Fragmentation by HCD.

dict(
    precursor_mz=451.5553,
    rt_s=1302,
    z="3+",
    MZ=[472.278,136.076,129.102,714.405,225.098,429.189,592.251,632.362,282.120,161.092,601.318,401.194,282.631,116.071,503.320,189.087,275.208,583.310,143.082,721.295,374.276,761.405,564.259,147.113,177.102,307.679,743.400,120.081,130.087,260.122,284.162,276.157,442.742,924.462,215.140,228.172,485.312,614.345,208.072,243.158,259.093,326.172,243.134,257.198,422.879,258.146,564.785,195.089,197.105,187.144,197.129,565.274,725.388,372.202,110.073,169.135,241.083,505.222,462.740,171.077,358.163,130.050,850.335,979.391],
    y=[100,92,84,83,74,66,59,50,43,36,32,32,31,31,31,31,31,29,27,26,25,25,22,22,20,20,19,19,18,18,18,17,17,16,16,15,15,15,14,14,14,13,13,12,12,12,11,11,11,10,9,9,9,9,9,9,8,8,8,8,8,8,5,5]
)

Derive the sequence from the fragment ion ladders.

The precursor, m/z 451.5553 with charge state 3+, has neutral mass 1351.644 Da.

y series, C-terminal residue first, counted from water plus a proton (19.018):
y1 147.113: +128.095 = K
y2 275.208: +128.095 = K
y3 374.276: +99.068 = V
y4 503.320: +129.044 = E
y5 632.362: +129.042 = E
y6 761.405: +129.043 = E
y7 924.462: +163.057 = Y
From the last y ion to the whole peptide (MH+): 428.19 = an open gap

We read the b series from the N-terminus, starting from a proton (1.007):
b2 225.098: +224.091 = tentatively H + S, order unknown
b3 282.120: +57.022 = G
b4 429.189: +147.069 = F
b5 592.251: +163.062 = Y
b6 721.295: +129.044 = E
b7 850.335: +129.040 = E

These singly charged ions give only part of the sequence: [gap 224.091]GFYEEEVKK.

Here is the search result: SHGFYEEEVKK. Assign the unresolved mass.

224.091 = SH (calculated 224.091)
Whole peptide: calculated 1351.641 Da, measured 1351.644.

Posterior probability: 99%
Peak identities:
136.076	immonium Y
129.102	y1-H2O+
225.098	b2+
429.189	b4+
592.251	b5+
632.362	y5+
282.120	b3+
401.194	a4+
503.320	y4+
275.208	y2+
721.295	b6+
374.276	y3+
761.405	y6+
564.259	a5+
147.113	y1+
307.679	y5-H2O++
743.400	y6-H2O+
120.081	immonium F
130.087	y1-NH3+
924.462	y7+
228.172	int VK
485.312	y4-H2O+
243.158	y4-H2O++
259.093	int EE
257.198	y2-H2O+
564.785	y9++
195.089	int HG
197.105	a2+
372.202	y6-H2O++
110.073	immonium H
241.083	int EE-H2O
505.222	int HGFY
462.740	y7++
358.163	int EEV
850.335	b7+